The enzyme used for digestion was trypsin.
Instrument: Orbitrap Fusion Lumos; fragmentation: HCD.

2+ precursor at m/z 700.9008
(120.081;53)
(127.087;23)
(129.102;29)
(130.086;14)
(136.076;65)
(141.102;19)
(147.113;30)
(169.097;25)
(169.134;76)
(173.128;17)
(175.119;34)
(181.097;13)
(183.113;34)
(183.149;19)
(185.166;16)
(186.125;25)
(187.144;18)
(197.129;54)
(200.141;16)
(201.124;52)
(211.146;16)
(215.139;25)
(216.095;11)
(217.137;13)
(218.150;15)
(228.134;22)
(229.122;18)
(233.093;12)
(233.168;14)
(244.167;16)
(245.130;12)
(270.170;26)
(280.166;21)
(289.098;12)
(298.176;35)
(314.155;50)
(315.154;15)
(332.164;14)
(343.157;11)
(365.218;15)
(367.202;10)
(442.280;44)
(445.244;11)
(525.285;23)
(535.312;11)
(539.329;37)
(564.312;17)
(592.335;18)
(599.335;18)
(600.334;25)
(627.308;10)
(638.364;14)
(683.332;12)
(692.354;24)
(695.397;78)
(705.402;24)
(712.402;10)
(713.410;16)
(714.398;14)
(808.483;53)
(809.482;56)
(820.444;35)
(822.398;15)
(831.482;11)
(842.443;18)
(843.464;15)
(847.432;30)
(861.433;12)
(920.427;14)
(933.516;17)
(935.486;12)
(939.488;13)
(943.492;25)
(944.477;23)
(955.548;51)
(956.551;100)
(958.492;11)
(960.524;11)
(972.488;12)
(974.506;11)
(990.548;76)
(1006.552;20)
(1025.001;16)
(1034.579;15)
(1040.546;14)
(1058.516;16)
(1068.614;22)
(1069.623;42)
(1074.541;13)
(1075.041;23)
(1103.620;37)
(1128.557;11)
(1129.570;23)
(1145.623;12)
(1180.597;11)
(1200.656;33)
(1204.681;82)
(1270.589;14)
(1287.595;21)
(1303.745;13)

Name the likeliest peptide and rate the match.
PVTLGIDLGTTSVK (confident, 99%)

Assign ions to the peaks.
129.10 y1-H2O
130.09 y1-NH3
147.11 y1
169.13 a2
197.13 b2
280.17 b3-H2O
298.18 b3
535.31 y5
592.34 y6
705.40 y7
809.48 b8
820.44 y8
933.52 y9
990.55 y10
1068.61 b11
1103.62 y11
1204.68 y12
1303.75 y13